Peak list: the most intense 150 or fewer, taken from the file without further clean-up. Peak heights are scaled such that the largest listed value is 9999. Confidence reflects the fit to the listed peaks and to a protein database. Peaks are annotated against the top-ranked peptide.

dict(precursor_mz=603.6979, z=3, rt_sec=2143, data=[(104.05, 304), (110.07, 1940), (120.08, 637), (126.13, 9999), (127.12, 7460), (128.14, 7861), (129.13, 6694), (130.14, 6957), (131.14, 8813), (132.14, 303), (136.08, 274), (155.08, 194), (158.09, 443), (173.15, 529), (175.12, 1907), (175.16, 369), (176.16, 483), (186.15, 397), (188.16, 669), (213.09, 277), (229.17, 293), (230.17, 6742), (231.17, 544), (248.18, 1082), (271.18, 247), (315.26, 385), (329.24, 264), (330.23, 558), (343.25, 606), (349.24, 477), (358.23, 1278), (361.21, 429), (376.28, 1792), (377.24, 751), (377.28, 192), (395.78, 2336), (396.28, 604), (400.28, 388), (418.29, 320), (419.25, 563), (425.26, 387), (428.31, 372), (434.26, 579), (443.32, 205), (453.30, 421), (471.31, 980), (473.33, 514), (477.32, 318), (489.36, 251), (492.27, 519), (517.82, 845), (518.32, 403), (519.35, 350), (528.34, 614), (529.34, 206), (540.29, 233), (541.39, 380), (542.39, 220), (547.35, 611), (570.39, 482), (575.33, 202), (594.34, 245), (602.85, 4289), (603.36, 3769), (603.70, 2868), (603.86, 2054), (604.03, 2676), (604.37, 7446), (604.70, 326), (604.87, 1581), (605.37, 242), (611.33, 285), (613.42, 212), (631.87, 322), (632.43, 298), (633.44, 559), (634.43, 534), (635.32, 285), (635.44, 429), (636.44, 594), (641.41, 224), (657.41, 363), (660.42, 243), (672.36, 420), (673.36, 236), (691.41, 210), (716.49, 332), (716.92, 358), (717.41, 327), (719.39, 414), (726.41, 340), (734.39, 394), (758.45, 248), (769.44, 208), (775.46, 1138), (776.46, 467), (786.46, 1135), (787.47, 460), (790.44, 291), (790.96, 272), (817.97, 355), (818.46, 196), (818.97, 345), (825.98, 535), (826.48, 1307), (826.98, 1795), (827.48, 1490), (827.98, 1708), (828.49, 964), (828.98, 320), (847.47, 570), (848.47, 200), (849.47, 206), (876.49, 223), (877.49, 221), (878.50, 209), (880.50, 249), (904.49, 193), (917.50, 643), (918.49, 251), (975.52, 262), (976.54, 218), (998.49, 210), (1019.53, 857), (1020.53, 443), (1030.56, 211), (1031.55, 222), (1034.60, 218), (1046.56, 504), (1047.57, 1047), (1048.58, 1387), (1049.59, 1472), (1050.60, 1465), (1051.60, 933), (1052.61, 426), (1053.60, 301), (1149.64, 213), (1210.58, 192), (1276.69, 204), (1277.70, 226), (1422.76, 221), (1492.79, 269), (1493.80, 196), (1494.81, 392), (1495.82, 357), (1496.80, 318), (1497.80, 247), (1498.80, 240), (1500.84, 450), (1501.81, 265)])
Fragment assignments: 120.08 F immonium, 126.13 tag reporter, 127.12 tag reporter, 128.14 tag reporter, 129.13 tag reporter, 130.14 tag reporter, 131.14 tag reporter, 132.14 tag reporter M+1, 230.17 tag ion, 231.17 tag ion M+1, 349.24 a1, 376.28 y1, 377.24 b1, 377.28 y1 M+1, 395.78 y3 2+, 396.28 y3 2+ M+1, 434.26 b2, 453.30 y4 2+, 517.82 y5 2+, 518.32 y5 2+ M+1, 519.35 a3, 547.35 b3, 575.33 y6 2+, 603.70 p 3+, 604.03 p 3+ M+1, 631.87 y7 2+, 716.92 y9 2+, 717.41 b9 2+, 775.46 b5, 776.46 b5 M+1, 1019.53 b7, 1020.53 b7 M+1
Matches:
#1 [TMT6plex]-FGLLDEDGK[TMT6plex]K[TMT6plex] 0.99
Modifications: a TMT 6/10/11-plex tag on the N-terminus, a TMT 6/10/11-plex tag on K9 and a TMT 6/10/11-plex tag on K10; Calculated monoisotopic mass: 1808.0652 Da; Error: +3.7 ppm; Bonds covered: 8 of 9; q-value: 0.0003

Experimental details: This one is from Homo sapiens. Sample conditions: run type: fraction series; material: synovial tissue; mixed groups: rheumatoid arthritis pools and osteoarthritis pools; extract: high pH reversed-phase peptide fraction. Digest: trypsin. The peptide ions were fragmented by HCD; the mass spectrometer was Q Exactive.